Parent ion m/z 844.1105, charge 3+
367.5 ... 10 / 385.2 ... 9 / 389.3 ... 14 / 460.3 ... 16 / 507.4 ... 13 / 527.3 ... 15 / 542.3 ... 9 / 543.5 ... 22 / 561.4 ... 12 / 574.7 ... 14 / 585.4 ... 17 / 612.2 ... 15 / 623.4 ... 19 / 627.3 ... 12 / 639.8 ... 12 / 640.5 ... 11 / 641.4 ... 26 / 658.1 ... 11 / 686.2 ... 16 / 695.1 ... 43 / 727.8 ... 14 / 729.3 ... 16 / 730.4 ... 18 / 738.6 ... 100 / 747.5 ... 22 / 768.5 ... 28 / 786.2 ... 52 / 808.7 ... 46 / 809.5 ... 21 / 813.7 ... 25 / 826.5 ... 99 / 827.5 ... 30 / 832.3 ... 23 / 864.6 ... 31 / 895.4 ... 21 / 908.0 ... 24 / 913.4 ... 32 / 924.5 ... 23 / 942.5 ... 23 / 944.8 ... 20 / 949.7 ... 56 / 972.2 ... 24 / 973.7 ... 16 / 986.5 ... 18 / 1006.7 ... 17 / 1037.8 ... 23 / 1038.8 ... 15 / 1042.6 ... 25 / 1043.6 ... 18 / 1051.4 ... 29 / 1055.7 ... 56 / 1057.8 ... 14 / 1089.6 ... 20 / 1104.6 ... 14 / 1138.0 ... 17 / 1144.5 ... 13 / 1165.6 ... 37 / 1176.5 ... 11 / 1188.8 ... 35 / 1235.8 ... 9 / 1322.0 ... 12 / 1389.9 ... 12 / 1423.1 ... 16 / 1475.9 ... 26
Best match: SLLDIEAVTLSPNDLYTWSSGIK[Label:13C(6)15N(2)] (90%)
Formula: C108[13C]6H180N24[15N]2O38; Mass error: +0.1 ppm; From protein: Orotate phosphoribosyltransferase (pyrE, P65916); Protein positions: 8-30; Residues the ladder does not order: S1-L2, L3-I5, E6-A7, V8-T9, P12-L15, Y16-I22
Matched peaks: 949.7 y8, 695.1 y12++, 1475.9 y13, 738.6 y13++, 895.4 y16++, 1165.6 y21++, 542.3 b5, 942.5 b9, 1055.7 b10, 1188.8 b22++, 768.5 y7-H2O, 786.2 y7 or y14-H2O++

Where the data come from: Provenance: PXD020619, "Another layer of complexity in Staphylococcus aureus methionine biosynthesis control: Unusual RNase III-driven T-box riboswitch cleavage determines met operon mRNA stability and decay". Sample: Staphylococcus aureus subsp. aureus str. Newman. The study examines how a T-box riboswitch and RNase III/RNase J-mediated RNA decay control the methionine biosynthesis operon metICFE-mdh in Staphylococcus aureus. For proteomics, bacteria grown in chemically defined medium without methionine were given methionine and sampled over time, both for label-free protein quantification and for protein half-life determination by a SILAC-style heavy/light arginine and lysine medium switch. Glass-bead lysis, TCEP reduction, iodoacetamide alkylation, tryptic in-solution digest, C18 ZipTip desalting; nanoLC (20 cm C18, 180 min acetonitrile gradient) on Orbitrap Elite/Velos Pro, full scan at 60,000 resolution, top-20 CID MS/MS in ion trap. Experimental condition: strain: Newman; material: cells; medium: chemically defined medium without methionine; treatment: methionine addition after methionine deprivation; dose: 10 mM methionine. The protease here was trypsin. Fragment m/z values are accurate only to about 0.5.